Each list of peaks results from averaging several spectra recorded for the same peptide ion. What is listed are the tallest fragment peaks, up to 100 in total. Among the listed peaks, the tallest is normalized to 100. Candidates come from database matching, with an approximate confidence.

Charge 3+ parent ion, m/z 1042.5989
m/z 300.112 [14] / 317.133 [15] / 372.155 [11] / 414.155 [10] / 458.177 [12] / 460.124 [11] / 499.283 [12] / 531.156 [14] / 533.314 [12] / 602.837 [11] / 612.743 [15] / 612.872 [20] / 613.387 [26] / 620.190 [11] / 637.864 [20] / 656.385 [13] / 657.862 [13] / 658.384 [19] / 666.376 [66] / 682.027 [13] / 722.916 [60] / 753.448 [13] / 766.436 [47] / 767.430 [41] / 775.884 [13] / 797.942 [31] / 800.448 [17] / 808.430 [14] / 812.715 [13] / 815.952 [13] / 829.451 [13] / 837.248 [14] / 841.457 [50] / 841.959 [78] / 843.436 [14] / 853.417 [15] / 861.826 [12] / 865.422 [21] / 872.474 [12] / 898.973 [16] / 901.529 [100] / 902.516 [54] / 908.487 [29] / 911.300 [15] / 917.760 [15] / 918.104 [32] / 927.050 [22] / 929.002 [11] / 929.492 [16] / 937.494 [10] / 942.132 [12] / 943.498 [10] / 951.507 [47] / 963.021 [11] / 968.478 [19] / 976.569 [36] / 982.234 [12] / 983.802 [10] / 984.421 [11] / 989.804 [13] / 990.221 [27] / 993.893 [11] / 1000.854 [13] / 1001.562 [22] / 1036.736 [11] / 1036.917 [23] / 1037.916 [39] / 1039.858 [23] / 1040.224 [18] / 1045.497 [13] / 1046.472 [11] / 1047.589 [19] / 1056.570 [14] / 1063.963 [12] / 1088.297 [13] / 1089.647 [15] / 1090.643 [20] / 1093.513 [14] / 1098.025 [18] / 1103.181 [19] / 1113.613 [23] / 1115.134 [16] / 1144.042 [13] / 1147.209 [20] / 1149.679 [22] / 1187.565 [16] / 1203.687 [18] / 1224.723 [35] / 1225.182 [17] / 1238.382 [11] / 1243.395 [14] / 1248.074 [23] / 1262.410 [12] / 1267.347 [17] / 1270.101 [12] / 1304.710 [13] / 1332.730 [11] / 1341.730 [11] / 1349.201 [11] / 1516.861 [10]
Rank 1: VTALHLDLLINAGISPDASPIIPGTIISSVK
Confidence in the match: 90%
Annotation:
- y5, 533.314
- y9, 901.529
- y12, 1224.723
- y12 2+, 612.872
- y13 2+, 656.385
- y16 2+, 797.942
- y17 2+, 841.457
- b9, 976.569
- b10, 1089.647
- b11, 1203.687
- b12 2+, 637.864
- b13 2+, 666.376
- b14 2+, 722.916
- b15 2+, 766.436
- b17 2+, 872.474
- b19 2+, 951.507
- b21 2+, 1056.570
- b13-NH3 2+, 657.862
- b18-H2O 2+, 898.973
- int. SPD, 300.112
- y17 2+ iso1, 841.959
- b10 iso1, 1090.643

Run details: The sample originates from Zea mays. Fragmentation method: CID.